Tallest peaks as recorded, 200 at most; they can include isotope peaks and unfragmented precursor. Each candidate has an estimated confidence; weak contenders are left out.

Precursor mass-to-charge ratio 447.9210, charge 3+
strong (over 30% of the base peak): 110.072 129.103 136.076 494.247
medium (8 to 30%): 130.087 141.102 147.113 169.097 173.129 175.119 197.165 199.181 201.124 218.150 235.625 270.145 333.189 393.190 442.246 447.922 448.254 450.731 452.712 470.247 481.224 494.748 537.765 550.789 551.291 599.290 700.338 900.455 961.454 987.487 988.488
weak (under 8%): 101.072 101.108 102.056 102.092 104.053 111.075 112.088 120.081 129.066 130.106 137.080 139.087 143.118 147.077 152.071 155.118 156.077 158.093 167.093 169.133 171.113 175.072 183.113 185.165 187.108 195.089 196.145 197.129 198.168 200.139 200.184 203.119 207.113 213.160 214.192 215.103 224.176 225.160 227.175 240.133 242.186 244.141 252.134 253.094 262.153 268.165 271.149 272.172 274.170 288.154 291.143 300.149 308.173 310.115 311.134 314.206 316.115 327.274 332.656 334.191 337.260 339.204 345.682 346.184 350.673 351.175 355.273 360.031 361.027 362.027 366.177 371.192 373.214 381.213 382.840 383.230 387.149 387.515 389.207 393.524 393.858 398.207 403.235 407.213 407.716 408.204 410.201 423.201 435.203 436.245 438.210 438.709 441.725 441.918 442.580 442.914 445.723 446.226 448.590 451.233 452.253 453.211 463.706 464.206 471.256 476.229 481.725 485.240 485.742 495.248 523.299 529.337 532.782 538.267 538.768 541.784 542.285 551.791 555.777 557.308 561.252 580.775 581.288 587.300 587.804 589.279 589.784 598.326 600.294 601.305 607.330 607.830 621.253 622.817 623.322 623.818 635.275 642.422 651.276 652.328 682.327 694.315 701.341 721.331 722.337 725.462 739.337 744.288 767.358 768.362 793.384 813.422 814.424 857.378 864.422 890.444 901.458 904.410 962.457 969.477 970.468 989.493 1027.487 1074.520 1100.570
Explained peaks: y1 at 175.12; y2 at 262.15; y3 at 333.19; y4 at 470.25; y4++ at 235.63; y5 at 599.29; y5++ at 300.15; y6 at 700.34; y6++ at 350.67; y7 at 813.42; y7++ at 407.21; y8 at 900.46; y8++ at 450.73; y9 at 987.49; y9++ at 494.25; y10 at 1100.57; y10++ at 550.79; y11++ at 607.33; b2 at 242.19; b3 at 355.27; b5 at 529.34; b6 at 642.42; y1-NH3 at 158.09; y2-H2O at 244.14; y5-H2O++ at 291.14; y6-H2O at 682.33; y7-H2O++ at 398.21; y8-H2O++ at 441.73; y9-H2O at 969.48; y9-NH3 at 970.47; y9-H2O++ at 485.24; y10-H2O++ at 541.78; y11-H2O++ at 598.33; b2-H2O at 224.18; b2-NH3 at 225.16; b3-H2O at 337.26; b3-H2O++ at 169.13; b7-H2O at 725.46; a1 at 101.11; a2 at 214.19; a3 at 327.27; prec-H2O+++ at 441.92; prec-NH3+++ at 442.25; prec+++ at 447.92; int SS-CO at 147.08; int IS-CO at 173.13; int SS at 175.07; int IS-H2O at 183.11; int II-CO at 199.18; int IS at 201.12; int II at 227.18; int ISS-H2O at 270.15; int ISS at 288.15; int IIS at 314.21; int SSLT at 389.21; imm E at 102.06; imm H at 110.07; imm R-NH3 at 112.09; imm H iso1 at 111.08; int II-CO iso1 at 200.18; int ISS-H2O iso1 at 271.15; y3 iso1 at 334.19; y6++ iso1 at 351.18; y7++ iso1 at 407.72; prec-NH3+++ iso1 at 442.58; prec-NH3+++ iso2 at 442.91; y8++ iso1 at 451.23; y4 iso1 at 471.26; y9-H2O++ iso1 at 485.74; y9++ iso1 at 494.75; y9++ iso2 at 495.25; y10-H2O++ iso1 at 542.29; y10++ iso1 at 551.29; y10++ iso2 at 551.79; y5 iso1 at 600.29; y5 iso2 at 601.31; y11++ iso1 at 607.83; y6 iso1 at 701.34; y7 iso1 at 814.42; y8 iso1 at 901.46; y9 iso1 at 988.49; y9 iso2 at 989.49
Likeliest peptide: KIISSLTEHASR
Confidence in the match: confident, 99%
Alternatives: nothing close
Error: -0.0 ppm; Share of listed intensity explained: 49%; Backbone bonds with an ion: 11 of 11; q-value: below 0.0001; From protein: Signal recognition particle receptor FtsY (ftsY, A0A6L9JNB7); Precursor neutral mass: 1340.741 Da

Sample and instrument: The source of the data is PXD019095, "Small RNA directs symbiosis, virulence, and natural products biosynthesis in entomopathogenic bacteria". The biological source of the sample is Photorhabdus laumondii. The peptides result from digestion with trypsin. The peptides were measured on Q Exactive.